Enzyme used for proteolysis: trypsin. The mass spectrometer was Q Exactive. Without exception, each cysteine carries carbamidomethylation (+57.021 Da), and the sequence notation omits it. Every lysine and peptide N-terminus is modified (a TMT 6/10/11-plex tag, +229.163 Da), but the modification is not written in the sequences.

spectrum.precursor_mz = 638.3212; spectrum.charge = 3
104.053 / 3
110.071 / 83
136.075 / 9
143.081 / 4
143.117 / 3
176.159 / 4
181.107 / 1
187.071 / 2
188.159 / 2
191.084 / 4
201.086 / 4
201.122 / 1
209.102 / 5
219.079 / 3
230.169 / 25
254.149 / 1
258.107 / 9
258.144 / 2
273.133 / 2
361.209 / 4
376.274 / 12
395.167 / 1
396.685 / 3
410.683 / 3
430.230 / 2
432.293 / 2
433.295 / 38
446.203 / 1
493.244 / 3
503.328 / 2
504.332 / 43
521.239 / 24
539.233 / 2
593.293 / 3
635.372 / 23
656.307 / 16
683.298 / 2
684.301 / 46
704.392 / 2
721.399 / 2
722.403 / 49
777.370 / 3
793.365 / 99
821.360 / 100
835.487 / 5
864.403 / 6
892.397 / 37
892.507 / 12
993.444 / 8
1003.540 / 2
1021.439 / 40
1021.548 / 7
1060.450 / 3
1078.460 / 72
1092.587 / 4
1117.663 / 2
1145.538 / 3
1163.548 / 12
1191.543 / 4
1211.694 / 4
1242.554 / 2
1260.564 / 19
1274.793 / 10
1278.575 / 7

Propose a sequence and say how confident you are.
{"MCYHAEGISMAGK": "99%"}

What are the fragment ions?
376.274 is y1, 433.295 is y2, 504.332 is y3, 635.372 is y4, 722.403 is y5, 835.487 is y6, 892.507 is y7, 1021.548 is y8, 1092.587 is y9, 361.209 is b1, 521.239 is b2, 684.301 is b3, 821.360 is b4, 892.397 is b5, 1021.439 is b6, 1078.460 is b7, 1191.543 is b8, 1278.575 is b9, 704.392 is y5-H2O, 1003.540 is y8-H2O, 1060.450 is b7-H2O, 1260.564 is b9-H2O, 493.244 is a2, 656.307 is a3, 793.365 is a4, 864.403 is a5, 993.444 is a6, 1163.548 is a8, 181.107 is internal-HA-CO, 187.071 is internal-EG, 191.084 is internal-SM-CO, 201.086 is internal-AE, 201.122 is internal-IS, 209.102 is internal-HA, 219.079 is internal-SM, 258.107 is internal-AEG, 258.144 is internal-GIS, 395.167 is internal-HAEG, 104.053 is immonium M, 110.071 is immonium H, 136.075 is immonium Y, 230.169 is whole tag

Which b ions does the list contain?
b1, b2, b3, b4, b5, b6, b7, b8 and b9.

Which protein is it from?
Cysteine and glycine-rich protein (muscle Lim 1.2, I2G9D7), residues 15 to 27.

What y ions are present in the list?
y1, y2, y3, y4, y5, y6, y7, y8 and y9.